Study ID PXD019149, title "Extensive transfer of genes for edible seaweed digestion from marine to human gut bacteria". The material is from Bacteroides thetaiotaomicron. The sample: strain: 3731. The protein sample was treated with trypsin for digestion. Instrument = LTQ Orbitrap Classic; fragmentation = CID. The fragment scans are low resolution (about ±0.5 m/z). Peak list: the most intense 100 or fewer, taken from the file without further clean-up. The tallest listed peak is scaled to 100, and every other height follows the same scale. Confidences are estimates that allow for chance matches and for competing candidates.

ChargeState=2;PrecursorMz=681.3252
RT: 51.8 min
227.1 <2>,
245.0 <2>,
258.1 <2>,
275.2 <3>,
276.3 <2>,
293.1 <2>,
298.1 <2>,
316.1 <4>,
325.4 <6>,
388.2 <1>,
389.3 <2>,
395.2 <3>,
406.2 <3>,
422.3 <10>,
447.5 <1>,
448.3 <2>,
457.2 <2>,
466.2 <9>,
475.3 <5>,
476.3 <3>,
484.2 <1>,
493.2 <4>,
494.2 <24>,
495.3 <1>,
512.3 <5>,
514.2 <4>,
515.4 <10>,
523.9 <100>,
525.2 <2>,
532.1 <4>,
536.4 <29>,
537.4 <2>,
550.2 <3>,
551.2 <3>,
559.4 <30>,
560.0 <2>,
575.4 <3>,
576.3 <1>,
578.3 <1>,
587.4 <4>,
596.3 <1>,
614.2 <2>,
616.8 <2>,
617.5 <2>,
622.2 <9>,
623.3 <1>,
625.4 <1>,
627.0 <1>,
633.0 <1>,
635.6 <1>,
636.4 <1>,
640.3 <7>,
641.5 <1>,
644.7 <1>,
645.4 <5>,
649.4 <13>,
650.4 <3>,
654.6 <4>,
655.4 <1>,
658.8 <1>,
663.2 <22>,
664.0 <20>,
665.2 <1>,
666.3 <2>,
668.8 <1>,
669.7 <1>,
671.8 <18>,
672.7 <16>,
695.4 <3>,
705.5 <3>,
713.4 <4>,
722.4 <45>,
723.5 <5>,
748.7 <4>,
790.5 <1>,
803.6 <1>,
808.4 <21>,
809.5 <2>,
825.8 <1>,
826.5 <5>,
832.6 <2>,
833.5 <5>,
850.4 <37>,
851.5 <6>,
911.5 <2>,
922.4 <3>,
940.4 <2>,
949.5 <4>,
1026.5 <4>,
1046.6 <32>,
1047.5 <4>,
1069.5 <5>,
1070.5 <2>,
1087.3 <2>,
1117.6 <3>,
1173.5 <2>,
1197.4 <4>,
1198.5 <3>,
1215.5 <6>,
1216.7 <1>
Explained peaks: y2 at 275.2; b3 at 316.1; b4-H2O at 395.2; y3 at 422.3; y7++ at 475.3; b5-H2O at 494.2; b5-H2O 13C at 495.3; b5 at 512.3; y8++ at 523.9; y4 at 536.4; y4 13C at 537.4; y9++ at 559.4; b6-H2O at 622.2; b6 at 640.3; b6 13C at 641.5; y5 at 722.4; y5 13C at 723.5; b7-H2O at 808.4; b7 at 826.5; y6-NH3 at 833.5; y6 at 850.4; y6 13C at 851.5; b8-H2O at 922.4; b8 at 940.4; y7 at 949.5; y8 at 1046.6; y8 13C at 1047.5; b9-H2O at 1069.5; y9 at 1117.6
Shortlist: {"EDAPVQWNFQK": "confident"}
Theoretical neutral mass: 1360.6412 Da; Mass error: -3.9 ppm; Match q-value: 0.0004; Measured neutral mass: 1360.636 Da; Residues the ladder does not order: E1-D2, Q10-K11